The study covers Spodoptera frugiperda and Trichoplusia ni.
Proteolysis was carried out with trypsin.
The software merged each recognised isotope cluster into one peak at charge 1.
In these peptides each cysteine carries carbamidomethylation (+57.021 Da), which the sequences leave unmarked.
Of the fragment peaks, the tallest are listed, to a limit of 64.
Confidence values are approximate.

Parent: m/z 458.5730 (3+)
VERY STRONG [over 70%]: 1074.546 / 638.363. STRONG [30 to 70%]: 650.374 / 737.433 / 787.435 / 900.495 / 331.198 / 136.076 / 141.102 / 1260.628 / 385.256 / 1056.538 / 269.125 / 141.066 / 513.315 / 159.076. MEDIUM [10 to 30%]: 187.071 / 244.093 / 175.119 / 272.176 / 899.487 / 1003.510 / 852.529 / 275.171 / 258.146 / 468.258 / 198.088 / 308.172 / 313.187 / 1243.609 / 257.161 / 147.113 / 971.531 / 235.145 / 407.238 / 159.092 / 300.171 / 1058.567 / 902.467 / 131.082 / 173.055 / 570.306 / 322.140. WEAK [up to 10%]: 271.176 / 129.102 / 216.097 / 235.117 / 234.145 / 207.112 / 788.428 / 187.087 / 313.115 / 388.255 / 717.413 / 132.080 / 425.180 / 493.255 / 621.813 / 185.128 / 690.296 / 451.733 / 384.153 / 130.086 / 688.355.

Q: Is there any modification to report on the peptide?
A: Negative.

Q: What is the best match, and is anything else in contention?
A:
#1 LWATDHHQPLR: very high, 99%

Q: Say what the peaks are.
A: {"imm(W)": 159.092, "y1": 175.119, "y4(2+)": 257.161, "y2-NH3": 271.176, "a2": 272.176, "b2": 300.171, "y3": 385.256, "internal ATDH": 425.180, "y7(2+)": 451.733, "y8-H2O(2+)": 493.255, "y4": 513.315, "y10-H2O(2+)": 621.813, "y5": 650.374, "y6": 787.435, "y7": 902.467, "y8": 1003.510, "y9-H2O": 1056.538, "y9": 1074.546, "y10-NH3": 1243.609, "y10": 1260.628}